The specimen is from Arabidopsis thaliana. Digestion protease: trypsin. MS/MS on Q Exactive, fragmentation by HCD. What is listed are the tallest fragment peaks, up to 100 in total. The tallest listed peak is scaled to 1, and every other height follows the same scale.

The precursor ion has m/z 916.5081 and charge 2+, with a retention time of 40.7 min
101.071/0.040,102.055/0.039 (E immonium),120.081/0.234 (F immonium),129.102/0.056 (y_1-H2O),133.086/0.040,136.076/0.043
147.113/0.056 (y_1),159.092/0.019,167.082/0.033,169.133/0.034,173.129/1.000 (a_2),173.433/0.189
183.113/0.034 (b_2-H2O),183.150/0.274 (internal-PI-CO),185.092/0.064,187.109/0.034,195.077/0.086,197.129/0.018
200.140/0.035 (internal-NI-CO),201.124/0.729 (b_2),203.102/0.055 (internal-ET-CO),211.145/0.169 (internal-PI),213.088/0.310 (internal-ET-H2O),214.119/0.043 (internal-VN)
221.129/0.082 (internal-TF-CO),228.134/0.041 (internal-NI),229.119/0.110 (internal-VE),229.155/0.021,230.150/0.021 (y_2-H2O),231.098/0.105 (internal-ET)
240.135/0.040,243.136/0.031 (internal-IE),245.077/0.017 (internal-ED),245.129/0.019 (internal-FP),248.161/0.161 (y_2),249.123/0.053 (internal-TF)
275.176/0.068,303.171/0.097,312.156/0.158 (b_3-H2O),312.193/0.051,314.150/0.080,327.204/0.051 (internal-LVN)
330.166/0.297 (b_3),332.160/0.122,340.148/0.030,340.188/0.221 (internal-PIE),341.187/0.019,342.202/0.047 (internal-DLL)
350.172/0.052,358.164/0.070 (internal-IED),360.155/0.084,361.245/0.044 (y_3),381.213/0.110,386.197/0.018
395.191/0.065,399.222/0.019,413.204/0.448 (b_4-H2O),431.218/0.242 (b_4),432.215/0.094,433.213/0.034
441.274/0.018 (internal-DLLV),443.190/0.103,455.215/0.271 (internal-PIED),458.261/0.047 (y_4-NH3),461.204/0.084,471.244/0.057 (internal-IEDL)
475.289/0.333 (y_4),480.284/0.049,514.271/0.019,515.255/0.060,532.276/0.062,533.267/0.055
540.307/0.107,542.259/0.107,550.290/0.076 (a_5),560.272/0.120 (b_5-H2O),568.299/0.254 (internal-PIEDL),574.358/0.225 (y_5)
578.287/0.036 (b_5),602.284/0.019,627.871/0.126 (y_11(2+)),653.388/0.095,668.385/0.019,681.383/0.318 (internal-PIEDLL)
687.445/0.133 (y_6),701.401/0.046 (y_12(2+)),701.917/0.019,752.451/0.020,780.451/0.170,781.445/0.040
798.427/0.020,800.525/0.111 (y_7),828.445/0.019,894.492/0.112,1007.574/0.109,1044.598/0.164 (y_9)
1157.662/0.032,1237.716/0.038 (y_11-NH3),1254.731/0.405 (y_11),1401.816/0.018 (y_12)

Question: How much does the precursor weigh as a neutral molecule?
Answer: The expression (m/z − 1.00728) × 2 evaluates to 1831.002 Da.

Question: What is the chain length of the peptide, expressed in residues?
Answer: Residues: 16.

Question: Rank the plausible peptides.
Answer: TVETFPIEDLLVNITK (99%)

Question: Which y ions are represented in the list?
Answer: y1, y2, y3, y4, y5, y6, y7, y9, y11 and y12.